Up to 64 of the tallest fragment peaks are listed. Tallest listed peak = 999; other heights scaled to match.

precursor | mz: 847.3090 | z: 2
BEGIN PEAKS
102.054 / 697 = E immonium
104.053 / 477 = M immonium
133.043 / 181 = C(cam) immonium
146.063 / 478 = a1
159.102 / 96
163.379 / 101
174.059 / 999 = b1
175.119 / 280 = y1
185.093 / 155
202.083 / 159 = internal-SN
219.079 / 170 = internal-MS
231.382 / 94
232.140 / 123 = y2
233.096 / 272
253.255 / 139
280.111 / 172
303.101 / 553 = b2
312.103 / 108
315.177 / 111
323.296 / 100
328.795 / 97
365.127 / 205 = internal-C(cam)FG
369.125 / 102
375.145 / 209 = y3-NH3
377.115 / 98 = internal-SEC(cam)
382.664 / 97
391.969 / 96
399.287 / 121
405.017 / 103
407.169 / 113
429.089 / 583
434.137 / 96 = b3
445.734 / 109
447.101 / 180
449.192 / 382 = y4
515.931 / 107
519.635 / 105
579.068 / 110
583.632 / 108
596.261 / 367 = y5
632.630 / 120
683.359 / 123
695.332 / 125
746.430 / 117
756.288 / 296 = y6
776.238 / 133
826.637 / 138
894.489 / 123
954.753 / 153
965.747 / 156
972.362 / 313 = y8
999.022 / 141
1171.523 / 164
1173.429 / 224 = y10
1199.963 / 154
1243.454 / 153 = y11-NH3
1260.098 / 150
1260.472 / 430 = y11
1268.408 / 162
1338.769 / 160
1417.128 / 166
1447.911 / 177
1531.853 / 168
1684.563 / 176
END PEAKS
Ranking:
1. (ac)-MEMSSNSEC(cam)FGC(cam)GR [99%]
Mods: acetylation on the N-terminus, carbamidomethylation on C9 and carbamidomethylation on C12
Chemical formula: C64H100N20O26S4
Calculated monoisotopic mass: 1692.6000 Da
Mass error: +2.0 ppm
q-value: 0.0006
Species: Cyprinodon variegatus

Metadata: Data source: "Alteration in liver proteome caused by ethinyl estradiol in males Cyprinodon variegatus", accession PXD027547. The sample comes from Cyprinodon variegatus. The sample: run type: fraction series; material: liver; sex: male; TMT mix: 5 ethinyl estradiol 100 ng/L pools and 5 solvent control (DMSO) pools; time: 7 days exposure. Peptides were generated by digestion with trypsin. Instrument used: LTQ Orbitrap Elite.